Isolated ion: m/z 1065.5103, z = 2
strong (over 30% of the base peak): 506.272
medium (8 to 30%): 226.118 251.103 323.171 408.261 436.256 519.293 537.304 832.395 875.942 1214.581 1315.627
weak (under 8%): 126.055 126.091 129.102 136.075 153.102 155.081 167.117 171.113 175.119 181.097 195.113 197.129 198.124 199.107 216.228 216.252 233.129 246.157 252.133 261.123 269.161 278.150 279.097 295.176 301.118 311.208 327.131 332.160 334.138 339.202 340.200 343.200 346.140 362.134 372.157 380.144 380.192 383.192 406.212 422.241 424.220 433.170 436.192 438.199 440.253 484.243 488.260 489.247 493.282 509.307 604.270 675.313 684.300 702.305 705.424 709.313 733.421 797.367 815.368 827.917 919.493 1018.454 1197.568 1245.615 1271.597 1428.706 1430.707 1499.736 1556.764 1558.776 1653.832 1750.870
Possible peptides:
  DYTPPGAITPVGEPNDPYAR: secure
PTMs: none
Precursor error: -0.2 ppm
Backbone bonds with an ion: 13 of 19
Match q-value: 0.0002
Order taken from the database: D1-Y2, P10-V11, G12-E13, P14-D16, P17-Y18
Peak assignments:
506.272 → y(4)
1214.581 → y(11)
323.171 → internal-PPGA
436.256 → internal-PPGAI
832.395 → y(7)
251.103 → a(2)
875.942 → y(17)^2
537.304 → internal-PPGAIT
1315.627 → y(12)
226.118 → internal-PGA
175.119 → y(1)
1018.454 → y(9)
252.133 → internal-PPG
1428.706 → y(13)
279.097 → b(2)
1653.832 → y(16)
489.247 → y(4)-NH3
136.075 → immonium Y
339.202 → internal-PGAI
362.134 → b(3)-H2O
815.368 → y(7)-NH3
440.253 → internal-PGAIT
155.081 → internal-PG
380.144 → b(3)
171.113 → internal-TP-CO
199.107 → internal-TP
1556.764 → y(15)
1750.870 → y(17)
383.192 → internal-PVGE
233.129 → internal-PY-CO
327.131 → internal-PND
197.129 → internal-PV
1499.736 → y(14)
702.305 → b(7)
181.097 → internal-TP-H2O
261.123 → internal-PY
684.300 → b(7)-H2O
195.113 → internal-PP
167.117 → internal-PP-CO
332.160 → internal-PYA
246.157 → y(2)
1197.568 → y(11)-NH3
604.270 → y(5)-NH3
488.260 → y(4)-H2O
343.200 → internal-GAIT

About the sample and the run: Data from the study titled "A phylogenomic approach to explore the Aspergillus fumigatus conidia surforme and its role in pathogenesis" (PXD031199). Sample details: material: conidial surface peptides (trypsin shaving); medium: potato dextrose agar. Proteins were digested with trypsin. Acquisition instrument: Q Exactive HF.